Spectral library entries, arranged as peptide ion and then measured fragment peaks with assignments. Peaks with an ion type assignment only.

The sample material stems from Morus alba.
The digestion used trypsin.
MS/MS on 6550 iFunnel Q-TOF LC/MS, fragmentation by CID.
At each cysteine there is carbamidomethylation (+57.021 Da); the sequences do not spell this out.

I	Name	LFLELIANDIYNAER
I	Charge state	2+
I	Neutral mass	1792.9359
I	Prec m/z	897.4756
86.097(744) imm. L/I
136.075(739) imm. Y
233.165(593) a2
261.157(619) b2
374.241(305) b3
375.195(612) y3
489.246(802) y4
503.282(344) b4
616.372(839) b5
652.297(369) y5
767.406(312) y13^2+
800.497(320) b7
914.536(306) b8
994.459(1000) y8
1065.484(981) y9
1178.562(455) y10
1291.662(302) y11
ID confidence: 99%